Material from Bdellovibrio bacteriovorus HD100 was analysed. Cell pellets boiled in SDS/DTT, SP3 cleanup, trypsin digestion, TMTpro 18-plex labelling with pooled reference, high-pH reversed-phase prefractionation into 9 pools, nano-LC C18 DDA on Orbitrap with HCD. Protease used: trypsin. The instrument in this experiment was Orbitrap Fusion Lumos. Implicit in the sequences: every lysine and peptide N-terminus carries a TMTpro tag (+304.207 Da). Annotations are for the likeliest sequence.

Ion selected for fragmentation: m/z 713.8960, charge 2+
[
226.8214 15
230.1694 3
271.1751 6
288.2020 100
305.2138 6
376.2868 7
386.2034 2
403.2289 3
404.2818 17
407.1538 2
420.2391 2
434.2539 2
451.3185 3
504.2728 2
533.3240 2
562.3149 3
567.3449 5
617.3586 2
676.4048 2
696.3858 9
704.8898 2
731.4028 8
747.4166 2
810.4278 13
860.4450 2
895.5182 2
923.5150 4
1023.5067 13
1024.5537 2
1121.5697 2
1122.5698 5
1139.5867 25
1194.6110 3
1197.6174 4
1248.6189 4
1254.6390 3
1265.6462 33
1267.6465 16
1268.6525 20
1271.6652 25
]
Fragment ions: 288.2020 [y(2)] | 403.2289 [y(3)] | 504.2728 [y(4)] | 617.3586 [y(5)] | 731.4028 [y(6)] | 860.4450 [y(7)] | 1023.5067 [y(8)] | 404.2818 [b(1)] | 567.3449 [b(2)] | 696.3858 [b(3)] | 810.4278 [b(4)] | 923.5150 [b(5)] | 1024.5537 [b(6)] | 1139.5867 [b(7)] | 271.1751 [y(2)-NH3] | 386.2034 [y(3)-NH3] | 1121.5697 [b(7)-H2O] | 1122.5698 [b(7)-NH3] | 376.2868 [a(1)] | 895.5182 [a(5)] | 704.8898 [prec-H2O(2+)] | 407.1538 [internal-YEN] | 305.2138 [intact tag]
Candidate: VYENLTDIR
Estimated probability: 0.99
Precursor error: -1.0 ppm; Backbone bonds with an ion: 7 of 8; Protein: Lipoprotein (Bd1804, Q6MM41); Species: Bdellovibrio bacteriovorus; Neutral mass: 1425.777 Da; Residues the ladder does not order: I8-R9